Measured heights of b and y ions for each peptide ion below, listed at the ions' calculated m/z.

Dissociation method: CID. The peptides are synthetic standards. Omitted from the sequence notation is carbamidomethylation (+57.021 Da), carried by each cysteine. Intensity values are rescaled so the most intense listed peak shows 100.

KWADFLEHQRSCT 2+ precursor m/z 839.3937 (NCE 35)
[315.182,3] (b2)
[386.219,3] (b3)
[501.246,23] (b4)
[514.253,1] (b8^2+)
[515.740,2] (y8^2+)
[523.229,19] (y4)
[578.283,3] (b9^2+)
[589.275,9] (y9^2+)
[646.788,7] (y10^2+)
[648.314,15] (b5)
[651.288,32] (y5)
[656.333,19] (b10^2+)
[682.307,21] (y11^2+)
[699.849,13] (b11^2+)
[761.398,20] (b6)
[775.346,92] (y12^2+)
[779.865,100] (b12^2+)
[788.347,86] (y6)

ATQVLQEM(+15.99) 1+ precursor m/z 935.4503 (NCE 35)
[295.096,11] (y2)
[400.219,3] (b4)
[423.154,50] (y3)
[513.303,14] (b5)
[536.238,100] (y4)
[635.307,34] (y5)
[641.362,37] (b6)
[770.404,71] (b7)

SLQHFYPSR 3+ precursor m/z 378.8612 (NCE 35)
[180.106,4] (y3^2+)
[201.123,18] (b2)
[262.151,2] (y2)
[307.158,1] (b5^2+)
[335.171,2] (y5^2+)
[359.204,36] (y3)
[388.690,9] (b6^2+)
[403.701,6] (y6^2+)
[466.241,1] (b4)
[467.730,100] (y7^2+)
[522.267,2] (y4)
[524.272,5] (y8^2+)
[613.309,1] (b5)
[669.336,1] (y5)
[776.373,2] (b6)

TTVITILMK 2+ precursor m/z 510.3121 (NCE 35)
[203.103,22] (b2)
[278.153,4] (y2)
[302.171,10] (b3)
[391.237,5] (y3)
[409.264,9] (y7^2+)
[415.255,10] (b4)
[459.788,4] (y8^2+)
[504.321,7] (y4)
[516.303,1] (b5)
[605.369,30] (y5)
[629.387,2] (b6)
[718.453,64] (y6)
[742.471,2] (b7)
[817.522,100] (y7)
[873.511,2] (b8)
[918.569,1] (y8)

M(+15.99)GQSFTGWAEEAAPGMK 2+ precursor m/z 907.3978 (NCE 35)
[278.153,2] (y2)
[333.123,5] (b3)
[335.175,3] (y3)
[420.155,3] (b4)
[432.228,100] (y4)
[503.265,24] (y5)
[567.223,7] (b5)
[574.302,16] (y6)
[668.271,10] (b6)
[703.344,20] (y7)
[725.292,3] (b7)
[805.369,5] (y15^2+)
[832.387,27] (y8)
[833.880,11] (y16^2+)
[982.409,7] (b9)
[1089.503,17] (y10)
[1111.451,9] (b10)
[1146.525,52] (y11)
[1240.494,8] (b11)
[1247.573,46] (y12)
[1311.531,16] (b12)
[1382.568,63] (b13)
[1394.641,14] (y13)
[1479.621,2] (b14)
[1481.673,20] (y14)
[1667.683,4] (b16)

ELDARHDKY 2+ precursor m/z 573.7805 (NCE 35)
[182.081,2] (y1)
[243.134,2] (b2)
[293.153,5] (b5^2+)
[310.176,28] (y2)
[358.161,5] (b3)
[395.204,34] (y6^2+)
[419.196,9] (b7^2+)
[425.203,8] (y3)
[452.717,24] (y7^2+)
[483.244,100] (b8^2+)
[509.259,18] (y8^2+)
[562.262,5] (y4)
[585.299,7] (b5)
[718.363,4] (y5)
[722.358,12] (b6)
[789.400,20] (y6)
[837.385,43] (b7)
[904.427,13] (y7)
[965.480,1] (b8)

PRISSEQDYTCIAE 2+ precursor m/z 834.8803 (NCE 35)
[254.161,4] (b2)
[332.182,3] (y3)
[367.245,6] (b3)
[454.277,8] (b4)
[457.222,3] (b8^2+)
[492.212,10] (y4)
[538.754,10] (b9^2+)
[541.309,6] (b5)
[589.278,10] (b10^2+)
[593.260,10] (y5)
[669.293,72] (b11^2+)
[670.352,26] (b6)
[725.835,81] (b12^2+)
[756.323,11] (y6)
[761.354,100] (b13^2+)
[786.354,9] (y13^2+)
[798.410,31] (b7)
[871.350,3] (y7)
[913.437,55] (b8)
[999.409,6] (y8)
[1076.501,51] (b9)
[1128.451,2] (y9)
[1177.548,31] (b10)
[1215.483,2] (y10)
[1302.515,1] (y11)
[1337.579,13] (b11)
[1415.599,2] (y12)
[1450.663,15] (b12)
[1521.700,2] (b13)

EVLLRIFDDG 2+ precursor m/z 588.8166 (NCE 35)
[191.066,17] (y2)
[229.118,17] (b2)
[306.093,47] (y3)
[342.202,12] (b3)
[418.219,3] (y7^2+)
[436.274,6] (b7^2+)
[453.162,63] (y4)
[455.286,10] (b4)
[474.761,40] (y8^2+)
[493.787,8] (b8^2+)
[524.295,5] (y9^2+)
[551.301,36] (b9^2+)
[566.246,54] (y5)
[611.388,26] (b5)
[722.347,100] (y6)
[724.472,44] (b6)
[835.431,47] (y7)
[871.540,73] (b7)
[948.515,63] (y8)
[986.567,26] (b8)

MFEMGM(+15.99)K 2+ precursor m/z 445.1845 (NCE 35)
[147.113,1] (y1)
[279.116,34] (b2)
[351.170,10] (y3)
[379.664,3] (y6^2+)
[408.159,13] (b3)
[482.210,16] (y4)
[539.199,3] (b4)
[611.253,100] (y5)
[743.256,3] (b6)
[758.321,50] (y6)

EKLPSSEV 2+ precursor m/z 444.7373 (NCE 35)
[247.129,7] (y2)
[334.161,11] (y3)
[371.229,7] (b3)
[386.198,4] (b7^2+)
[421.193,11] (y4)
[518.246,100] (y5)
[631.330,43] (y6)
[642.346,7] (b6)
[771.388,11] (b7)